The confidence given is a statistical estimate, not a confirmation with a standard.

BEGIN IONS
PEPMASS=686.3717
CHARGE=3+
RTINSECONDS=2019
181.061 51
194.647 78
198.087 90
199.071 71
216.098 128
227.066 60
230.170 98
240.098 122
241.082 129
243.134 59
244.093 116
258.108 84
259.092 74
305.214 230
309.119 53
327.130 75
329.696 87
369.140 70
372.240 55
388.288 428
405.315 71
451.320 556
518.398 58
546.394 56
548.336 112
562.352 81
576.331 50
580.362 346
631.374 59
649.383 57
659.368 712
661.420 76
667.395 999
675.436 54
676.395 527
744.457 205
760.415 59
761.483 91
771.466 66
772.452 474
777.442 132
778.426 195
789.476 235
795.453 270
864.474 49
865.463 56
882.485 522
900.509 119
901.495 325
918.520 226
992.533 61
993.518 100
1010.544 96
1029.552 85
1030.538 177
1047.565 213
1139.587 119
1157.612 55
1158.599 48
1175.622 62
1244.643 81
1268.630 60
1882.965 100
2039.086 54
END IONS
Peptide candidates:
  QDK[TMTpro]IEEQSQSEK[TMTpro] (0.99)
Formula: C74[13C]14H147N19[15N]4O32; Calculated monoisotopic mass: 2056.0934 Da; Share of listed intensity explained: 84%; Cleavages seen: 10 of 11; Stretches of unproven order: Q1-D2
What each peak is: 216.098 = a2; 227.066 = b2-NH3; 240.098 = internal-EQ-H2O; 241.082 = internal-EE-H2O; 243.134 = internal-IE; 244.093 = b2; 258.108 = internal-EQ; 259.092 = internal-EE; 305.214 = whole tag; 329.696 = b3-H2O(2+); 451.320 = y1; 518.398 = internal-K[TMTpro]I-CO; 546.394 = internal-K[TMTpro]I; 548.336 = internal-DK[TMTpro]; 562.352 = y2-H2O; 580.362 = y2; 649.383 = y3-H2O; 659.368 = b3-NH3; 661.420 = internal-DK[TMTpro]I; 667.395 = y3; 675.436 = internal-K[TMTpro]IE; 676.395 = b3; 761.483 = a4; 771.466 = b4-H2O; 772.452 = b4-NH3; 777.442 = y4-H2O; 778.426 = y4-NH3; 789.476 = b4; 795.453 = y4; 864.474 = y5-H2O; 865.463 = y5-NH3; 882.485 = y5; 900.509 = b5-H2O; 901.495 = b5-NH3; 918.520 = b5; 992.533 = y6-H2O; 993.518 = y6-NH3; 1010.544 = y6; 1029.552 = b6-H2O; 1030.538 = b6-NH3; 1047.565 = b6; 1139.587 = y7; 1157.612 = b7-H2O; 1158.599 = b7-NH3; 1175.622 = b7; 1244.643 = b8-H2O; 1268.630 = y8

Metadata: Origin (species): Rattus norvegicus. The sample: material: hippocampus; time: young adult (8 weeks old at start); tmt mix: ethanol gavage and water gavage rats; fraction: 8. The protein sample was treated with trypsin for digestion. Measured on Q Exactive HF.